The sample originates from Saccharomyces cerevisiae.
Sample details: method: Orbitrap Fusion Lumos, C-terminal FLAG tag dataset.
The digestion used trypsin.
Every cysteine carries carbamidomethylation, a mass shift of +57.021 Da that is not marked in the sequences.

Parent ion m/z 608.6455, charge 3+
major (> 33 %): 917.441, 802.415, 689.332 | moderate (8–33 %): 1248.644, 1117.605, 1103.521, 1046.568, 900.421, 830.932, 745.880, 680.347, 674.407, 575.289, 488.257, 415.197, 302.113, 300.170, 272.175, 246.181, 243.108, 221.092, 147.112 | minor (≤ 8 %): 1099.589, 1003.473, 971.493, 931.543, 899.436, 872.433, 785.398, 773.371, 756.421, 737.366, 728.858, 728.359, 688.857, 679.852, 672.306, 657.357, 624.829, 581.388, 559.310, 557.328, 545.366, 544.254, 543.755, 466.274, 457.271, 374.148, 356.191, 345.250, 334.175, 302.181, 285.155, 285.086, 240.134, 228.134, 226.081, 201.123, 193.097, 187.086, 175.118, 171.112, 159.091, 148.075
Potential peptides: {"YGLNQMADEKESLVVK": 0.99}
Monoisotopic mass: 1822.9135 Da; Mass error: +0.6 ppm; Matched intensity: 37%; Protein match: Plasma membrane ATPase 1 (PMA1, P05030); Position in protein: 100-115; Precursor neutral mass: 1822.915 Da
Identified fragments:
147.112,y1
246.181,y2
345.250,y3
545.366,y5
674.407,y6
931.543,y8
466.274,y8++
1046.568,y9
1117.605,y10
559.310,y10++
1248.644,y11
624.829,y11++
688.857,y12++
745.880,y13++
802.415,y14++
830.932,y15++
221.092,b2
334.175,b3
457.271,y8-H2O++
1099.589,y10-H2O
679.852,y12-H2O++
680.347,y12-NH3++
737.366,y13-NH3++
193.097,a2
285.155,internal GLN
356.191,internal LNQ
374.148,internal NQM